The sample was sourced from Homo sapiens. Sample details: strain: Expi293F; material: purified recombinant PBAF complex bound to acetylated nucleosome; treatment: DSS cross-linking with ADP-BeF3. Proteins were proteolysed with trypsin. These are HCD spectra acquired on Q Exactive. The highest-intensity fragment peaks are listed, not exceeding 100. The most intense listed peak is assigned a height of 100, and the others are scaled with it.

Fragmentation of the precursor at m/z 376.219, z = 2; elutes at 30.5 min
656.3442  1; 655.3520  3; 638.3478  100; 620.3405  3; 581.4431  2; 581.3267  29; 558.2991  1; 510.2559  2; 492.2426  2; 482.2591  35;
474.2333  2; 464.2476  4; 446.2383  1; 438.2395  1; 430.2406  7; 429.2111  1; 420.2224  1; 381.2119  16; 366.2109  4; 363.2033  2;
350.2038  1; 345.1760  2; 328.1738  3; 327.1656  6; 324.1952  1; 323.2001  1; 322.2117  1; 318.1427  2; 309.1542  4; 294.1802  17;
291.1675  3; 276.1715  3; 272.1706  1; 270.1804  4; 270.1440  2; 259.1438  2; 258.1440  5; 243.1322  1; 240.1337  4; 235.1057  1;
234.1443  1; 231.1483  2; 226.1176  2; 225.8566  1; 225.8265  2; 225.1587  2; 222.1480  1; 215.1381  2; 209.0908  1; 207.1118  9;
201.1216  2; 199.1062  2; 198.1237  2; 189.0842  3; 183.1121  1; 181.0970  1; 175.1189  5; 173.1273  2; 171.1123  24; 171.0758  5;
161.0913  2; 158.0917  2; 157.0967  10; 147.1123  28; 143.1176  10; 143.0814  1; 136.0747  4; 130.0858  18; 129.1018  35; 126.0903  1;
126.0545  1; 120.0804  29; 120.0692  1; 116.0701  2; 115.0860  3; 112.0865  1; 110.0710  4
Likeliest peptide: LGVTSFK
Estimated probability: 99%
Formula: C35H58N8O10 | Calculated mass: 750.4276 Da | Matched intensity: 80% | Protein: PHD finger protein 10 (PHF10, Q8WUB8) | Residues: 98-104 | Organism: Homo sapiens | Observed mass: 750.423 Da | Cleavage: one end was not made by the enzyme | Residues the ladder does not order: none
Assignments: 120.0804 -> imm. F | 129.1018 -> y1-H2O | 130.0858 -> y1-NH3 | 143.1176 -> a2 | 147.1123 -> y1 | 157.0967 -> GV internal | 161.0913 -> TS-CO internal | 171.0758 -> TS-H2O internal | 171.1123 -> b2 | 173.1273 -> VT-CO internal | 183.1121 -> VT-H2O internal | 189.0842 -> TS internal | 201.1216 -> VT internal | 207.1118 -> SF-CO internal | 235.1057 -> SF internal | 240.1337 -> GVT-H2O internal | 258.1440 -> GVT internal | 270.1804 -> b3 | 276.1715 -> y2-H2O | 291.1675 -> y5++ | 294.1802 -> y2 | 345.1760 -> GVTS internal | 363.2033 -> y3-H2O | 381.2119 -> y3 | 464.2476 -> y4-H2O | 482.2591 -> y4 | 581.3267 -> y5 | 620.3405 -> y6-H2O | 638.3478 -> y6